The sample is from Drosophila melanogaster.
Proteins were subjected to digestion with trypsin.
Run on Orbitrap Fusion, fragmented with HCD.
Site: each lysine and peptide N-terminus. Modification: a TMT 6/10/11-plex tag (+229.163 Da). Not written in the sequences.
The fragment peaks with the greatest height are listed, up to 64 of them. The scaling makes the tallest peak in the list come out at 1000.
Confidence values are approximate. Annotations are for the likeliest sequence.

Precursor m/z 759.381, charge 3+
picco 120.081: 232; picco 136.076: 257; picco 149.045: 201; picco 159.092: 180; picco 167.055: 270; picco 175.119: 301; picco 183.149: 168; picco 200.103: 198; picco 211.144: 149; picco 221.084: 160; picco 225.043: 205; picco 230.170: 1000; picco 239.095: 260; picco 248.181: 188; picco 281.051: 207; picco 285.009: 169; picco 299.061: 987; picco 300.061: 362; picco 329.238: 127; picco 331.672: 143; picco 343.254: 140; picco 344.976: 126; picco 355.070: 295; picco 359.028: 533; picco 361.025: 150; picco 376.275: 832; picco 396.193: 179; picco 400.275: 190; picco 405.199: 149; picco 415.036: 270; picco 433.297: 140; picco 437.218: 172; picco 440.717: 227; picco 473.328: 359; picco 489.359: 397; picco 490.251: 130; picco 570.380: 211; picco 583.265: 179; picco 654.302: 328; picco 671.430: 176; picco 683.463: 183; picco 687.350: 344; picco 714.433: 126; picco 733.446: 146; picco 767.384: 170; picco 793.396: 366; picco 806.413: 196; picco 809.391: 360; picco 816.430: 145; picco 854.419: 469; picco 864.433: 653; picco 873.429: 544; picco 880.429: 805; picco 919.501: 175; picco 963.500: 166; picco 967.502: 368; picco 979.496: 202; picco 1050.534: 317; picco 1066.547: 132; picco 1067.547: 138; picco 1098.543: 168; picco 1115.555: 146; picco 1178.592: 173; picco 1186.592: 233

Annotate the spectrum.
y1+ (175.12); y4+ (583.27); y5+ (654.30); y6+ (767.38); y7+ (854.42); y8+ (967.50); y9+ (1098.54); b5+ (809.39); b6+ (880.43); b7+ (979.50); b8+ (1050.53); b9+ (1178.59); b6-CH4SO+ (816.43); imm Y (136.08); tag ion (230.17)

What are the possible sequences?
TM[Oxidation]TTEAVAQMLSIAMYNR (prob. 0.99)

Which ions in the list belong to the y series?
y1, y4, y5, y6, y7, y8 and y9.